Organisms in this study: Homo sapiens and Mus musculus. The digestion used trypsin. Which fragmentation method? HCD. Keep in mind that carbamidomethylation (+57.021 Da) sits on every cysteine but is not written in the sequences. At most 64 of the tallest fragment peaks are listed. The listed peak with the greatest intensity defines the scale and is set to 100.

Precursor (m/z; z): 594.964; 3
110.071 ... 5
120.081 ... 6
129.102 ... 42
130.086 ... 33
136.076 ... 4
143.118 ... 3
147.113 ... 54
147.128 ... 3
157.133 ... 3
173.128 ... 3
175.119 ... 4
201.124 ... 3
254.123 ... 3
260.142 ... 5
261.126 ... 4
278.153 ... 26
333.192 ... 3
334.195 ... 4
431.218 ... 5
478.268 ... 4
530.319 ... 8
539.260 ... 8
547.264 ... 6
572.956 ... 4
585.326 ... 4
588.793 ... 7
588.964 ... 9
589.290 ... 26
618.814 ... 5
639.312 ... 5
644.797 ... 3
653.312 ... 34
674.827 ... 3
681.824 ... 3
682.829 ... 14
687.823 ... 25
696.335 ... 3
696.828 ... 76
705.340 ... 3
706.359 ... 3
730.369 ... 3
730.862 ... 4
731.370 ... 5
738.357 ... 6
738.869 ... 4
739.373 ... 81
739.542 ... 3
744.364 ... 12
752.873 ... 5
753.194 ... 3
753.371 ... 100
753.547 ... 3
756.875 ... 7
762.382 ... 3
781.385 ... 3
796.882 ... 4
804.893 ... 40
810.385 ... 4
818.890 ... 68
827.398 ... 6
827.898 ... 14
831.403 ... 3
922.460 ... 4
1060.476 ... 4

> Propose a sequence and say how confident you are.
NRFEGTRSEVESLMK
Chance of being right: 99%

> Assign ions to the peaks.
147.113	y1+
278.153	y2+
478.268	y4+
922.460	y8+
618.814	y11++
756.875	y13++
547.264	b4+
705.340	b6+
431.218	b7++
539.260	b9++
588.793	b10++
653.312	b11++
696.828	b12++
753.371	b13++
818.890	b14++
129.102	y1-H2O+
130.086	y1-NH3+
260.142	y2-H2O+
261.126	y2-NH3+
674.827	y12-NH3++
254.123	b2-NH3+
1060.476	b9-NH3+
644.797	b11-NH3++
687.823	b12-H2O++
744.364	b13-H2O++
810.385	b14-NH3++
588.964	parent-H2O+++
589.290	parent-NH3+++
173.128	int(SL-CO)
201.124	int(SL)
120.081	immonium F

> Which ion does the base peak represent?
m/z 753.371 is identified as b13++, representing the first 13 residues (NRFEGTRSEVESL), charge 2+.

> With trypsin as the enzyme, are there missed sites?
2 altogether: after R2 and R7.

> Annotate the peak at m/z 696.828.
The peak at m/z 696.828 comes from b12++, that is, the first 12 residues (NRFEGTRSEVES), charge 2+.

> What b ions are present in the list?
b4, b6, b7, b9, b10, b11, b12, b13 and b14.